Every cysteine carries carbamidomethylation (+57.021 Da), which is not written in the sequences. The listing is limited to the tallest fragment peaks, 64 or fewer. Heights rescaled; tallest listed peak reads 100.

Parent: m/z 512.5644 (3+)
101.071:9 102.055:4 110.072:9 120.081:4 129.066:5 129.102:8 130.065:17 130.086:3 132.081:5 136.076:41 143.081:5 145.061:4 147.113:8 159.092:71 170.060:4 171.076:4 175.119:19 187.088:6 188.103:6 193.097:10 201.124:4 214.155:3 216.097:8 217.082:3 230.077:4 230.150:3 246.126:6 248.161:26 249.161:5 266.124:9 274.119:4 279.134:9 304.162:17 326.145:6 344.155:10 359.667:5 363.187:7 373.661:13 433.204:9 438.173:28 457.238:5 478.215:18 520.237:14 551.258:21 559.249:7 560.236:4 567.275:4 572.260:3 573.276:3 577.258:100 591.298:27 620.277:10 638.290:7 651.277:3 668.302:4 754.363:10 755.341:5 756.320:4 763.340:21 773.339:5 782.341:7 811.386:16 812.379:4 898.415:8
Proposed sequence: NTQIDNSWGSEER
Est. probability: 99%
Chemical formula: C62H94N20O26 | Mass error: +4.3 ppm | Backbone bonds with an ion: 10 of 12 | From protein: Galectin-9 (LGALS9, O00182) | Location: 280-292 | Protein's organism: Homo sapiens | Observed mass: 1534.671 Da | Residues whose order the peaks leave open: N1-T2, N6-S7
Peak identities: 101.071 imm Q, 102.055 imm E, 145.061 internal GS, 159.092 imm W, 175.119 y1, 188.103 a2, 216.097 b2, 217.082 internal SE, 230.077 internal DN, 274.119 internal SW, 304.162 y2, 326.145 b3-H2O, 344.155 b3, 373.661 y6-NH3(2+), 433.204 y3, 457.238 b4, 520.237 y4, 559.249 y5-H2O, 560.236 y5-NH3, 572.260 b5, 577.258 y5, 668.302 b6-H2O, 755.341 b7-H2O, 756.320 b7-NH3, 763.340 y6, 773.339 b7

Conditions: Organism: Homo sapiens. Sample conditions: material: colorectal tissue, microdissected cells (FFPE); clinical group: cancer. Enzyme: trypsin. Fragmentation technique: HCD.